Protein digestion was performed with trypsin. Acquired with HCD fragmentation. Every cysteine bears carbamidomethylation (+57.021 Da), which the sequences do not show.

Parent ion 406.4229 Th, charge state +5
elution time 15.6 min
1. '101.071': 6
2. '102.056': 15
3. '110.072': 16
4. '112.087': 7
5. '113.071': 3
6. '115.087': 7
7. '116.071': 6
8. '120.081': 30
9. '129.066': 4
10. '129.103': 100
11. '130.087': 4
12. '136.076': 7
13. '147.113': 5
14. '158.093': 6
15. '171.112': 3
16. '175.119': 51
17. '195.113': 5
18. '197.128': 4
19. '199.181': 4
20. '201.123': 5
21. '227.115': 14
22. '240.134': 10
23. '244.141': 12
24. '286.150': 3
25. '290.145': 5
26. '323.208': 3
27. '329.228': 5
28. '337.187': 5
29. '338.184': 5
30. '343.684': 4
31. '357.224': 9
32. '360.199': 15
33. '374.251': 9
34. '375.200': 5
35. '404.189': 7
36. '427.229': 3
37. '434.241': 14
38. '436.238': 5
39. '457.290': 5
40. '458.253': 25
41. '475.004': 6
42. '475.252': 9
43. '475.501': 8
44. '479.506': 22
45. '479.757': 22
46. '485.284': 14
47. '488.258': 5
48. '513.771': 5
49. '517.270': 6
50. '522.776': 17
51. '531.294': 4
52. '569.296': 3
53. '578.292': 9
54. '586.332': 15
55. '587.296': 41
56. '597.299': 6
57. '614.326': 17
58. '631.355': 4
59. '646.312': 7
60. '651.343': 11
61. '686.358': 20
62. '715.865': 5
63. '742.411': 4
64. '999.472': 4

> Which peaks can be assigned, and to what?
y1 at 175.119; y2 at 290.145; y3 at 404.189; y4 at 517.270; y5 at 646.312; y7²⁺ at 458.253; y8²⁺ at 522.776; y9²⁺ at 587.296; y10²⁺ at 651.343; y11²⁺ at 715.865; b2 at 201.123; b3 at 357.224; y1-NH3 at 158.093; y8-H2O²⁺ at 513.771; y9-H2O²⁺ at 578.292; a3 at 329.228; int. SRLQ at 485.284; immonium Q at 101.071; immonium E at 102.056; immonium R-NH3 at 112.087

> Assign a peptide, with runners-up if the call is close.
LSRLQEKEELRELNDR, probability 99%

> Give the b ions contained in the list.
b2 and b3.

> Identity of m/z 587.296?
The m/z 587.296 peak is y9²⁺, meaning the last 9 residues (EELRELNDR), charge 2+.